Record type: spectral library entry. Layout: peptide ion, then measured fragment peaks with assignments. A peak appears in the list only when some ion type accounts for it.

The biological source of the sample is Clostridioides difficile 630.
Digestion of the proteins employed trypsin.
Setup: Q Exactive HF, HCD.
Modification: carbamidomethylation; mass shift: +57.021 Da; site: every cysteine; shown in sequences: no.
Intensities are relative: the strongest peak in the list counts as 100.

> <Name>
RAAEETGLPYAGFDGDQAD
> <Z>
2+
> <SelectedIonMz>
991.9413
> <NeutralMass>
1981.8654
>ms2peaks
- (1650.733) 5 [b16]
- (1535.704) 2 [b15]
- (1478.695) 11 [b14]
- (1363.674) 10 [b13]
- (1335.669) 6 [a13]
- (1216.598) 13 [b12]
- (1159.575) 27 [b11]
- (1155.442) 17 [y11]
- (1137.451) 2 [y11-H2O]
- (1131.584) 15 [a11]
- (1088.538) 23 [b10]
- (1060.539) 13 [a10]
- (895.341) 3 [y9]
- (828.422) 100 [b8]
- (824.315) 5 [y8]
- (810.418) 3 [b8-H2O]
- (800.427) 60 [a8]
- (715.334) 12 [b7]
- (658.315) 5 [b6]
- (651.276) 10 [int PYAGFD]
- (557.270) 7 [b5]
- (487.181) 5 [y5-H2O]
- (428.223) 6 [b4]
- (416.141) 6 [int DGDQ]
- (391.162) 3 [int AGFD]
- (372.153) 4 [int GDQA]
- (333.142) 5 [y3]
- (332.162) 5 [int PYA]
- (320.124) 3 [int GFD]
- (316.115) 3 [y3-NH3]
- (315.129) 9 [y3-H2O]
- (301.115) 4 [int GDQ]
- (288.083) 6 [int DGD]
- (261.123) 4 [int PY]
- (244.093) 4 [int DQ]
- (233.129) 5 [int PY-CO]
- (173.056) 2 [int DG]
- (134.045) 6 [y1]
- (120.081) 8 [Imm-F]
- (101.072) 4 [Imm-Q]
Conf.: high

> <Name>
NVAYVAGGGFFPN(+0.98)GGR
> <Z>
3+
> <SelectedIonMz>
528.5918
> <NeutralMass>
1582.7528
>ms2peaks
- (1037.481) 11 [y11]
- (966.450) 9 [y10]
- (909.426) 4 [y9]
- (852.397) 1 [y8]
- (795.375) 2 [y7]
- (789.385) 3 [b9]
- (772.370) 3 [b9-NH3]
- (648.310) 18 [y6]
- (631.292) 1 [y6-NH3]
- (618.330) 1 [b6]
- (601.294) 1 [b6-NH3]
- (547.289) 4 [b5]
- (501.242) 66 [y5]
- (484.212) 3 [y5-NH3]
- (448.219) 8 [b4]
- (404.190) 15 [y4]
- (387.161) 2 [y4-NH3]
- (334.177) 4 [int VAY]
- (324.660) 5 [y6++]
- (289.162) 43 [y3]
- (285.156) 14 [b3]
- (267.148) 2 [b3-H2O]
- (251.125) 23 [y5++]
- (235.108) 8 [int AY]
- (214.119) 16 [b2]
- (213.088) 2 [int PN(+0.98)]
- (207.113) 5 [int AY-CO]
- (197.092) 1 [b2-NH3]
- (186.124) 28 [a2]
- (175.119) 6 [y1]
- (171.113) 2 [int VA]
- (158.092) 2 [y1-NH3]
- (143.118) 2 [int VA-CO]
- (136.076) 11 [Imm-Y]
- (120.081) 100 [Imm-F]
Conf.: high

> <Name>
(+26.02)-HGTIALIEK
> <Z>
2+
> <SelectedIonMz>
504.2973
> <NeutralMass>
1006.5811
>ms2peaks
- (861.485) 12 [b8]
- (844.514) 11 [y8]
- (787.491) 4 [y7]
- (732.440) 28 [b7]
- (714.428) 3 [b7-H2O]
- (704.448) 10 [a7]
- (686.445) 3 [y6]
- (619.357) 100 [b6]
- (601.346) 8 [b6-H2O]
- (591.363) 17 [a6]
- (573.358) 5 [y5]
- (506.273) 74 [b5]
- (502.325) 3 [y4]
- (495.293) 9 [precursor-H2O++]
- (488.266) 5 [b5-H2O]
- (478.278) 4 [a5]
- (435.236) 17 [b4]
- (417.223) 4 [b4-H2O]
- (407.241) 8 [a4]
- (389.238) 11 [y3]
- (343.197) 3 [int GTIA]
- (322.151) 12 [b3]
- (294.156) 3 [a3]
- (276.155) 24 [y2]
- (258.145) 43 [y2-H2O]
- (243.134) 4 [int IE]
- (221.104) 10 [b2]
- (215.139) 3 [int TI]
- (193.108) 3 [a2]
- (187.144) 5 [int TI-CO]
- (164.082) 11 [b1]
- (147.113) 37 [y1]
- (136.087) 24 [a1]
- (130.087) 30 [y1-NH3]
- (129.103) 38 [y1-H2O]
- (110.072) 21 [Imm-H]
- (102.055) 10 [Imm-E]
Conf.: fairly high